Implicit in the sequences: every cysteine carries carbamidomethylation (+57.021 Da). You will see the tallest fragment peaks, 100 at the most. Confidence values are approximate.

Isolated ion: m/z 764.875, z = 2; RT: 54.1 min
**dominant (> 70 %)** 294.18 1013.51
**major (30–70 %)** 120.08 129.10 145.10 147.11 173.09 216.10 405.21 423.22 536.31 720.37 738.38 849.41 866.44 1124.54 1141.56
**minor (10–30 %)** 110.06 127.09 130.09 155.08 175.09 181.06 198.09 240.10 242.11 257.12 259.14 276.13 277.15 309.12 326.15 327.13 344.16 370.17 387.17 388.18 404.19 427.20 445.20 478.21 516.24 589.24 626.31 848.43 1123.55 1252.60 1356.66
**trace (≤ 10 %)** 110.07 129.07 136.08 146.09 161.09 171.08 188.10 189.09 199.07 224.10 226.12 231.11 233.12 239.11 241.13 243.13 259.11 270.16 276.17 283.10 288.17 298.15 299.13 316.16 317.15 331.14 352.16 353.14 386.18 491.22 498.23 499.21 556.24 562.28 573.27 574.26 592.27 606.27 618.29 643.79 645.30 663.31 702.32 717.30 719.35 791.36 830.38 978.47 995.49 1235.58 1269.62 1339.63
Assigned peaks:
- immonium F, 120.08
- y1-H2O, 129.10
- y1-NH3, 130.09
- a2, 145.10
- y1, 147.11
- b2-H2O, 155.08
- internal TS-CO, 161.09
- internal TS-H2O, 171.08
- b2, 173.09
- internal SQ-CO, 188.10
- internal TS, 189.09
- internal SQ-H2O, 198.09
- internal SQ, 216.10
- b3-H2O, 242.11
- internal IE, 243.13
- internal QQ, 257.12
- internal QF, 276.13
- y2-H2O, 276.17
- y2-NH3, 277.15
- internal W(ox)I-CO, 288.17
- y2, 294.18
- internal TSQ-H2O, 299.13
- internal W(ox)I, 316.16
- internal TSQ, 317.15
- internal SQQ-H2O, 326.15
- internal QW(ox), 331.14
- internal SQQ, 344.16
- b4-H2O, 370.17
- b4, 388.18
- internal QQF, 404.19
- y3-H2O, 405.21
- y3, 423.22
- internal W(ox)IE-H2O, 427.20
- internal W(ox)IE, 445.20
- internal FQW(ox), 478.21
- internal SQQF, 491.22
- b5-H2O, 498.23
- b5-NH3, 499.21
- b5, 516.24
- y4, 536.31
- y8-H2O++, 562.28
- internal QW(ox)IE, 573.27
- internal W(ox)IEF, 592.27
- internal QFQW(ox), 606.27
- y9-H2O++, 626.31
- b6-H2O, 645.30
- b6, 663.31
- y5-H2O, 720.37
- y5, 738.38
- b7, 791.36
- y6-H2O, 848.43
- y6-NH3, 849.41
- y6, 866.44
- y7, 1013.51
- y8-H2O, 1123.55
- y8-NH3, 1124.54
- y8, 1141.56
- b10, 1235.58
- y9-NH3, 1252.60
- y9, 1269.62
- y10-NH3, 1339.63
- y10, 1356.66
Likeliest peptide: ATSQQFQW(ox)IEFK
Certainty: 0.90
Could also be: none
Monoisotopic mass: 1527.7358 Da | Bonds covered: 10 of 11 | Observed mass: 1527.735 Da

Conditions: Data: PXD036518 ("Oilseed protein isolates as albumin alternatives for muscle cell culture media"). Proteins were subjected to digestion with trypsin. Data were collected with HCD fragmentation on Orbitrap Exploris 480.